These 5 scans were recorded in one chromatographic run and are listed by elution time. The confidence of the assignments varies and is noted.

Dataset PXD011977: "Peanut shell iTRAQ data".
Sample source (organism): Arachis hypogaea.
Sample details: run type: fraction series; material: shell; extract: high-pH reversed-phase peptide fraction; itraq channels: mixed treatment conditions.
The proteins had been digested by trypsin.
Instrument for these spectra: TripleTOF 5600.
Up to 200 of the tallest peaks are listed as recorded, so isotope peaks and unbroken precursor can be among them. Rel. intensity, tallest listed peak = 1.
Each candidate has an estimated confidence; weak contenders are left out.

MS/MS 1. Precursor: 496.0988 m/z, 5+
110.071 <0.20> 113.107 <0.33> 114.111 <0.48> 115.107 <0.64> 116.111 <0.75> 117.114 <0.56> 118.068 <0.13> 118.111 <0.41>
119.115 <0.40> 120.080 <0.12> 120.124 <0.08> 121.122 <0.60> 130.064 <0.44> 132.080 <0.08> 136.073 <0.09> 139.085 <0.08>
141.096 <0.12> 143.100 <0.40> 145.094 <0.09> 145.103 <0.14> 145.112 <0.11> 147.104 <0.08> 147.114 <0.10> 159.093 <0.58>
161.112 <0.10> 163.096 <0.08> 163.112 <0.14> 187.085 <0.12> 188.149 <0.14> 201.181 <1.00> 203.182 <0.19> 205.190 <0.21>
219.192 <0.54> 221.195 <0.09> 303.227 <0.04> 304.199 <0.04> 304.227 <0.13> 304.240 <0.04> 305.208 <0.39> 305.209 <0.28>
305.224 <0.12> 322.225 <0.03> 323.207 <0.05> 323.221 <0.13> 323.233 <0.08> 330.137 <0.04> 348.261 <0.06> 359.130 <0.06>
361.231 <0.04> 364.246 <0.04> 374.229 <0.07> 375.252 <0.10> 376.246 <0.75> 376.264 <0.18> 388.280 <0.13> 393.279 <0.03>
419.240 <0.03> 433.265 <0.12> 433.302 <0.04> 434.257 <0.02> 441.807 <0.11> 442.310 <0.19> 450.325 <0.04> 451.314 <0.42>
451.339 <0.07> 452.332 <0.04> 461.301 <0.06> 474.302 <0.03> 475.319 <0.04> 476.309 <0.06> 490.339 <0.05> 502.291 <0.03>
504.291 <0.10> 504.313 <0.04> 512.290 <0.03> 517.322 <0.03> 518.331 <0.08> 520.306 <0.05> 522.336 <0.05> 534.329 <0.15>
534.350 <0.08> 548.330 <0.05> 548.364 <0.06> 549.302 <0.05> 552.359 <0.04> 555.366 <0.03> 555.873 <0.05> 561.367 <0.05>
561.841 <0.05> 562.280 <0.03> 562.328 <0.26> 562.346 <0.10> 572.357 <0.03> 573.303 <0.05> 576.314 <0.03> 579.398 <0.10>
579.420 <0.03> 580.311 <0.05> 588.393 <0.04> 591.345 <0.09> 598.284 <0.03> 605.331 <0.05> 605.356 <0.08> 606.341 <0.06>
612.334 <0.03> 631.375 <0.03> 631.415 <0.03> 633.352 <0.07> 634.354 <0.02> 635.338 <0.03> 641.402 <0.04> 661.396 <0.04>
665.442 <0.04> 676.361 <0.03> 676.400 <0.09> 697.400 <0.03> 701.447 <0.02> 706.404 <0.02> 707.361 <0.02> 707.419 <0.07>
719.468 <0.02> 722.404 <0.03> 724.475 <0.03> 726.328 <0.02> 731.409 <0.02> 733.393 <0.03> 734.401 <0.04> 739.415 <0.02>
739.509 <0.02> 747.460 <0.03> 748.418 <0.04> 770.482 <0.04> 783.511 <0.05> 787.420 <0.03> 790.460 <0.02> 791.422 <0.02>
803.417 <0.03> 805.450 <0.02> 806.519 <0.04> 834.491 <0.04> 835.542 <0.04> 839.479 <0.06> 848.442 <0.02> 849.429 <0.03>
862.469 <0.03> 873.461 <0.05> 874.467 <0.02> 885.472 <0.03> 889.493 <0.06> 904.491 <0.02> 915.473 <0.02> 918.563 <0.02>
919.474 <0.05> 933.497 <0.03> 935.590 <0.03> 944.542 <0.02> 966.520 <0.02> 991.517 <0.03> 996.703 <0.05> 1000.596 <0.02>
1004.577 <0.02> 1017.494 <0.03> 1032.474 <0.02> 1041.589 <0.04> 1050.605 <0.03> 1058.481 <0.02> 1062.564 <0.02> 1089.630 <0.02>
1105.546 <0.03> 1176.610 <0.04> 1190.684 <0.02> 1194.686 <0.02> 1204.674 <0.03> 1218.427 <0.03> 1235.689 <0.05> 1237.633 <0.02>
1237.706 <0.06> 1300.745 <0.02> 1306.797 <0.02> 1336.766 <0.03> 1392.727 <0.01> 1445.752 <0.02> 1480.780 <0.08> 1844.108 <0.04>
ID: [iTRAQ8plex]-AWAGK[iTRAQ8plex]DENIK[iTRAQ8plex]K[iTRAQ8plex] (confidence 0.95)
Precursor mass error: -12.4 ppm; Stretches of unproven order: G4-K5
Assignments: reporter = 113.11, reporter = 114.11, reporter = 115.11, reporter = 116.11, reporter = 117.11, reporter = 118.11, reporter = 119.12, reporter = 121.12, W immonium = 159.09, cleaved tag = 305.21, b1 = 376.25, y1-H2O = 433.30, y2 2+ = 442.31, y1 = 451.31, y3-NH3 2+ = 490.34, a2 = 534.33, y4 2+ = 555.87, internal-AGK[iTRAQ8plex] = 561.37, b5 2+ = 561.84, b2 = 562.33, a3 = 605.36, b3 = 633.35, b3 isotope = 634.35, internal-GK[iTRAQ8plex]DE = 734.40, internal-K[iTRAQ8plex]DEN = 791.42, y3 = 996.70, b10-H2O 2+ = 1004.58, b6 = 1237.71, y6-H2O = 1336.77, b8 = 1480.78, y8 = 1844.11

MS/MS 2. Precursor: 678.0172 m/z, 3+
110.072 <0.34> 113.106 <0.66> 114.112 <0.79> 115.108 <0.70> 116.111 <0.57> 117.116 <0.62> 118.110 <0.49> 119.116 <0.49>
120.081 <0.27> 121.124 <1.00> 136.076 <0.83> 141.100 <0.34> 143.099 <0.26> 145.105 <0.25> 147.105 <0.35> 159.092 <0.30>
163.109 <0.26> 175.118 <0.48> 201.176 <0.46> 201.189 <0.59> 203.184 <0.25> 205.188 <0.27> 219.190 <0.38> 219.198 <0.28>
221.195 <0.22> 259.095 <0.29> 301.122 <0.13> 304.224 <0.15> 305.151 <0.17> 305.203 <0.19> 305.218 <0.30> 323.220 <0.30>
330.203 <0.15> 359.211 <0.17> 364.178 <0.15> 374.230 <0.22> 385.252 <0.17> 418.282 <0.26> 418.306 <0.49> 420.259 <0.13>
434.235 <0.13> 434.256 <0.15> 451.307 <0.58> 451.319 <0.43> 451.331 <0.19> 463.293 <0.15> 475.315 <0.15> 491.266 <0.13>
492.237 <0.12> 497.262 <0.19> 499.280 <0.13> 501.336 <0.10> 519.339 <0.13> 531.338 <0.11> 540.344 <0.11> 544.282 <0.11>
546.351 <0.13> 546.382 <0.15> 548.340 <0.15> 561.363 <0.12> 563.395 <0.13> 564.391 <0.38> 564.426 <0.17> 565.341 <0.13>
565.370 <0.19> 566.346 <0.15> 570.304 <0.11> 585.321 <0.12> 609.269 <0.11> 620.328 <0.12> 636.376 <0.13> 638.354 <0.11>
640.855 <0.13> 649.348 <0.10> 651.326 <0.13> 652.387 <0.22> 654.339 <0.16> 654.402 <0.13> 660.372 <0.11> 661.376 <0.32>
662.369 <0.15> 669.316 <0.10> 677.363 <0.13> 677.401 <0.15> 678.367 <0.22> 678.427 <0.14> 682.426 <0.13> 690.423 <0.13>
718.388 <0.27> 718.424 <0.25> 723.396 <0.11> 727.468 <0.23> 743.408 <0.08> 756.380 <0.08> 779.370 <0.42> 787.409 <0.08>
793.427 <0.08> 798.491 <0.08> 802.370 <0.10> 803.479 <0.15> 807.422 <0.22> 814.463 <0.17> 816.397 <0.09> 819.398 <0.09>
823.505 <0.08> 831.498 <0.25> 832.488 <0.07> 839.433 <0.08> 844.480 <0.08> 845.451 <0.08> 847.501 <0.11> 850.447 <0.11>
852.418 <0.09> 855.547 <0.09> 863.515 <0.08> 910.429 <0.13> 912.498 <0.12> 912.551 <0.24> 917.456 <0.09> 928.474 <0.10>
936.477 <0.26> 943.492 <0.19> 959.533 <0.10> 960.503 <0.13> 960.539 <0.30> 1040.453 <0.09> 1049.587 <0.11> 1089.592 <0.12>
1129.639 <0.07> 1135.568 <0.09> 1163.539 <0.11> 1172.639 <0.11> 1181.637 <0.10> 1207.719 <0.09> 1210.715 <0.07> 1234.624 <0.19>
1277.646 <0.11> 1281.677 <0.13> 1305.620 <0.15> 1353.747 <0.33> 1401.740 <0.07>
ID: unknown

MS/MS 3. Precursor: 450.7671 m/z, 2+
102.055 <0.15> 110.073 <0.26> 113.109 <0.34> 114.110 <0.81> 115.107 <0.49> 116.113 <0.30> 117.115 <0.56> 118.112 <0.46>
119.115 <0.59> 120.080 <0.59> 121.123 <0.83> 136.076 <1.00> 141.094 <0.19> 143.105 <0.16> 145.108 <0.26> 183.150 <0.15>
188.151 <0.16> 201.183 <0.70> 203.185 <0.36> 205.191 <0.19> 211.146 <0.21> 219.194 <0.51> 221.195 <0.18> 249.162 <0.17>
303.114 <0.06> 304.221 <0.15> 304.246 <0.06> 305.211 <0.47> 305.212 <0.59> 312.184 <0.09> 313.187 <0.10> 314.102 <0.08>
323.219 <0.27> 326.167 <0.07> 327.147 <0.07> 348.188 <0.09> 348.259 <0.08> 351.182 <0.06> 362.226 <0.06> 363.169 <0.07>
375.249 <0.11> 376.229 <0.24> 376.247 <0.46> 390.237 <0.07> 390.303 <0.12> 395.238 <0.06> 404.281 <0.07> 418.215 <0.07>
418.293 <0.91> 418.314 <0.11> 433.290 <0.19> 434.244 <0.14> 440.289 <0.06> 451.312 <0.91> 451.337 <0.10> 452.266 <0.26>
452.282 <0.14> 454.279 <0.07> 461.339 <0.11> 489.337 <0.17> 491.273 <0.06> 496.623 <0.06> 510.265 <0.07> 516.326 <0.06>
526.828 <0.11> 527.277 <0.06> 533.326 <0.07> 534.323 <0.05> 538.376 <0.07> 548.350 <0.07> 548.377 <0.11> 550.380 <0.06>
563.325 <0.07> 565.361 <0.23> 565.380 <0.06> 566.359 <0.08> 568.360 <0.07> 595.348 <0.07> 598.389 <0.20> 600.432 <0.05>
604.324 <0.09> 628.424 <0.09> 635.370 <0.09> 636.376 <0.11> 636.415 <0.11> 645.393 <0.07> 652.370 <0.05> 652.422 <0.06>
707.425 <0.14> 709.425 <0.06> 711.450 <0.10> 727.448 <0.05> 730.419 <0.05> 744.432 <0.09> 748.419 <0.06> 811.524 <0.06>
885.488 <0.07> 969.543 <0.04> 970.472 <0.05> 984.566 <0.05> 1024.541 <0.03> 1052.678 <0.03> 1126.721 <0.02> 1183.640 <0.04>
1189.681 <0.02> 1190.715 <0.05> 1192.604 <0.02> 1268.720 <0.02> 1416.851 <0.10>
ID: no confident match

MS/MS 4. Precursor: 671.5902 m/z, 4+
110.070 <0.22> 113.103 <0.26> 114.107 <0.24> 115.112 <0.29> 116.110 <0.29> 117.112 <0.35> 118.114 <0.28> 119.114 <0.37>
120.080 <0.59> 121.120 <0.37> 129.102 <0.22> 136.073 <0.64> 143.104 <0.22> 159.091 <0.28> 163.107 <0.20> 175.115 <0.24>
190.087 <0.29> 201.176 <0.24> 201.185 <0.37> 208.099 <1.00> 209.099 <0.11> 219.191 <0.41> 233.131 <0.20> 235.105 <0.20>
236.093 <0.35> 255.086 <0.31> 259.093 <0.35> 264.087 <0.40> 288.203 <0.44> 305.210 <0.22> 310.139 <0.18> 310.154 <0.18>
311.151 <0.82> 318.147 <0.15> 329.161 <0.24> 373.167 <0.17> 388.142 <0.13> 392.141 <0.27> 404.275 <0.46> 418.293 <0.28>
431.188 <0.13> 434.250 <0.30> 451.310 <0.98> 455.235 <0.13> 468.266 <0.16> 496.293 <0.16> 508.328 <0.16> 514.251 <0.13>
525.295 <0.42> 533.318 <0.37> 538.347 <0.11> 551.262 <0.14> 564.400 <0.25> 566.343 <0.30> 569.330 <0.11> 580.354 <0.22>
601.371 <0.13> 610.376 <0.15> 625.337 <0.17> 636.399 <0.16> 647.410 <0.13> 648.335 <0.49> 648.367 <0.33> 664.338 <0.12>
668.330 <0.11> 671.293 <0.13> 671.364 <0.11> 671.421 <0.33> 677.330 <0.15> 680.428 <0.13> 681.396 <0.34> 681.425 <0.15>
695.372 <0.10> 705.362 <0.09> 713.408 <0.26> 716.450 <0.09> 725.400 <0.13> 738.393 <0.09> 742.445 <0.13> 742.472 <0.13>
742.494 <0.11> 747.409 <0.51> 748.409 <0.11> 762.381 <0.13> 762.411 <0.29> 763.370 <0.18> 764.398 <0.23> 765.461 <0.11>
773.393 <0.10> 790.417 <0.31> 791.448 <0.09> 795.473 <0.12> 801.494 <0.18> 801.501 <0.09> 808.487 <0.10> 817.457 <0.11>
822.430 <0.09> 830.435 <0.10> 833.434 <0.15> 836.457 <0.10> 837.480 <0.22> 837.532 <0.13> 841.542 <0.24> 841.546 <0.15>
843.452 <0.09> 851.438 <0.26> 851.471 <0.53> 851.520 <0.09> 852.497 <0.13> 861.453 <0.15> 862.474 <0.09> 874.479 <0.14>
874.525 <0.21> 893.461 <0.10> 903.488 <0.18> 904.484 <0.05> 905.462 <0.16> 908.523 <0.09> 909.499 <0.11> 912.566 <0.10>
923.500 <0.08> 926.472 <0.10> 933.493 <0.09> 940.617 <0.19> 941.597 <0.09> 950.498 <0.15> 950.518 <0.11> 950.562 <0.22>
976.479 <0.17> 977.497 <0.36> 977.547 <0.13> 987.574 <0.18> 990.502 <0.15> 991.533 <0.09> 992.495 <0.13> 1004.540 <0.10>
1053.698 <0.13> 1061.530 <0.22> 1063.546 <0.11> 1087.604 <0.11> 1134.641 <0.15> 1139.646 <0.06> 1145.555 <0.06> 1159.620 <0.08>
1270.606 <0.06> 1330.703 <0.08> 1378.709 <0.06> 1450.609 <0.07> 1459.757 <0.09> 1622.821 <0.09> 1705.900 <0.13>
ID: not identified

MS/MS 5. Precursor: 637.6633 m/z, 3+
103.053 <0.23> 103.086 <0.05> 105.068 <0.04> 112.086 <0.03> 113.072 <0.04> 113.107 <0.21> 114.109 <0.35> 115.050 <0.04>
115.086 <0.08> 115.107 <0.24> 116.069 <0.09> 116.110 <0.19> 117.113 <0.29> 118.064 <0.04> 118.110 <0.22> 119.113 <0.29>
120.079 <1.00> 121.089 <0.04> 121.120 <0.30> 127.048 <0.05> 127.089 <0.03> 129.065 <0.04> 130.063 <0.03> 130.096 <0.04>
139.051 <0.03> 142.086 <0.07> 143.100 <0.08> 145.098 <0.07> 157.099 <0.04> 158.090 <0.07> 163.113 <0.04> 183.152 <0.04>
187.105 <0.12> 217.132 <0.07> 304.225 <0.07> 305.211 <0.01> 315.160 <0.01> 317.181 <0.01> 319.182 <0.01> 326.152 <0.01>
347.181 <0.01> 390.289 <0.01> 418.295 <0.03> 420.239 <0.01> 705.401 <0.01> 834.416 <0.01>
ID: no peptide assigned